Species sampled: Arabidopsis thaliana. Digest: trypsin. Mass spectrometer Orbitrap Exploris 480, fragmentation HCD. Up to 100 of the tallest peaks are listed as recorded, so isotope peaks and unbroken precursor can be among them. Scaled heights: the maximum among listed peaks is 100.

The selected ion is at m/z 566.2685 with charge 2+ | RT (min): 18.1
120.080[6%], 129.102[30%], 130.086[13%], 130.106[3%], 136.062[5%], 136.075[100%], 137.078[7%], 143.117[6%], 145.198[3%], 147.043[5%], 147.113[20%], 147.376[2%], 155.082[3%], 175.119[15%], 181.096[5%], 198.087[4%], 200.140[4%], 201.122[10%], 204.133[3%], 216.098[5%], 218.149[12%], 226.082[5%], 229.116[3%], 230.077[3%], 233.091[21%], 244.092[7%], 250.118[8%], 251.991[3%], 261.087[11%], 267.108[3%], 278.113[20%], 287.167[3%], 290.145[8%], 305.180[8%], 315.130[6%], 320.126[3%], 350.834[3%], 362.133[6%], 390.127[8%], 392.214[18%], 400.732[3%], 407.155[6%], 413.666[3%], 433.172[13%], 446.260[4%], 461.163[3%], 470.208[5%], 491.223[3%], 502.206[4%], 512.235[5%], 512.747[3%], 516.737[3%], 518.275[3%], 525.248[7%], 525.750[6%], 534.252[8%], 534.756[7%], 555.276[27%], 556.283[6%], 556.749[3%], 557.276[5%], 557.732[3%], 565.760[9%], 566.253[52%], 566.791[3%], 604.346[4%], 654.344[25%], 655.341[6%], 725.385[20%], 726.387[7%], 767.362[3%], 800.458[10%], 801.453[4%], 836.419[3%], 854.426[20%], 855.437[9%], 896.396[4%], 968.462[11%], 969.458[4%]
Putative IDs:
1. YNEAVYSSAK (prob. 99%)
PTMs: none | Intensity explained: 60% | Backbone bonds with an ion: 9 of 9 | Taxon: Arabidopsis thaliana | Order not shown by the fragments: none
Labelled peaks:
147.113 y1
218.149 y2
305.180 y3
392.214 y4
555.276 y5
654.344 y6
725.385 y7
854.426 y8
968.462 y9
278.113 b2
407.155 b3
129.102 y1-H2O
130.086 y1-NH3
200.140 y2-H2O
201.122 y2-NH3
287.167 y3-H2O
836.419 y8-H2O
261.087 b2-NH3
390.127 b3-NH3
461.163 b4-NH3
250.118 a2
216.098 internal NE-CO
226.082 internal NE-H2O
244.092 internal NE
315.130 internal NEA
136.075 Imm-Y
130.106 y1-H2O 13C
137.078 Imm-Y 13C
556.283 y5 13C
726.387 y7 13C
855.437 y8 13C
969.458 y9 13C